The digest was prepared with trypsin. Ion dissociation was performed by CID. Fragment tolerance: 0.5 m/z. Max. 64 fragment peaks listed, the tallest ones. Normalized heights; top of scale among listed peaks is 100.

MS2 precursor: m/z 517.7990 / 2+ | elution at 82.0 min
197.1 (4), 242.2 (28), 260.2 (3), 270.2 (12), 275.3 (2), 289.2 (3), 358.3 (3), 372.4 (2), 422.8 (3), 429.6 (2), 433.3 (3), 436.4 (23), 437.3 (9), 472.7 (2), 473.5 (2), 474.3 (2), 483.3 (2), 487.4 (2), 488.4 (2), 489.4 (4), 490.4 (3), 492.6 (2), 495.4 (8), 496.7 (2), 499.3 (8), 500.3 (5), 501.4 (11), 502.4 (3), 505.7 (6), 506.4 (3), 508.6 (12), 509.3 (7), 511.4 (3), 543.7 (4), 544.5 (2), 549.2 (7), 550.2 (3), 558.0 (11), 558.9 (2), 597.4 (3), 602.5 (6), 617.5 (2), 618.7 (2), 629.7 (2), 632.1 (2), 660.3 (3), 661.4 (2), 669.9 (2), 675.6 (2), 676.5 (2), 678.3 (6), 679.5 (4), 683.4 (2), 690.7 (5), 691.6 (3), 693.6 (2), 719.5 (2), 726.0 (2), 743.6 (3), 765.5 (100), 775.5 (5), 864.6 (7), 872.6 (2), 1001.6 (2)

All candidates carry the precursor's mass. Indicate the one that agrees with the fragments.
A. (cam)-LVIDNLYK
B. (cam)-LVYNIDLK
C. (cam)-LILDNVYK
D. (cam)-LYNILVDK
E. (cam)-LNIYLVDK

B, sequence (cam)-LVYNIDLK. Matched b and y ions per candidate: 4 for A, 9 for B, 1 for C, 2 for D and 2 for E.

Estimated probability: 0.90
Fragment assignments: 260.2: y(2), 602.5: y(5), 765.5: y(6), 864.6: y(7), 270.2: b(2), 433.3: b(3), 660.3: b(5), 775.5: b(6), 358.3: y(3)-NH3, 242.2: a(2) or y(2)-H2O, 508.6: prec-H2O++